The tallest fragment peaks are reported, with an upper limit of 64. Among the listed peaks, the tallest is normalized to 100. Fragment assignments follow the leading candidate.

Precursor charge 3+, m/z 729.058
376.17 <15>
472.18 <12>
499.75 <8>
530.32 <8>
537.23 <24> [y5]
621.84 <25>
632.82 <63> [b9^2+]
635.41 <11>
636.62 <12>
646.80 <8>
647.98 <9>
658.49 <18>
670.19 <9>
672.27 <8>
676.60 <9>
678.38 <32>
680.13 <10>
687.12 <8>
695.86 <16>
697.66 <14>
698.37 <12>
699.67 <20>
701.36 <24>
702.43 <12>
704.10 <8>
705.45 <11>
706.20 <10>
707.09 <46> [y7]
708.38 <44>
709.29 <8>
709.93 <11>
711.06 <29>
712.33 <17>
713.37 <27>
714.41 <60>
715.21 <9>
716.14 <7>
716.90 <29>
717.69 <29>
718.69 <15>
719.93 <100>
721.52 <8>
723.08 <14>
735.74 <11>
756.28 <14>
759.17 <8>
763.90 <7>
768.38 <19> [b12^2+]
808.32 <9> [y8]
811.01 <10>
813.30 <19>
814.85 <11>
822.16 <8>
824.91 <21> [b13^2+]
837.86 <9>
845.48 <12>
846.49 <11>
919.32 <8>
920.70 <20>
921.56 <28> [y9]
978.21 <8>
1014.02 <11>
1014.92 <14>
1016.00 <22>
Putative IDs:
* (tmt)-DNHLLGTFDLTGIPPAPR, carrying a sodium ion in place of a proton (+21.982 Da) at an undetermined site (40%)
* another sequence or form (60%)

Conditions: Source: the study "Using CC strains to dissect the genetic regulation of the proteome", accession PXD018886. The analysed material came from Mus musculus. Experimental condition: material: liver; strain: Collaborative Cross inbred strains (mixed); mixed: 10 Collaborative Cross mice of both sexes plus pooled reference channel. Cleaved with trypsin. Precursors were fragmented using CID; instrument: Orbitrap Fusion Lumos. Fragments were measured at unit resolution, so match them within 0.5 m/z.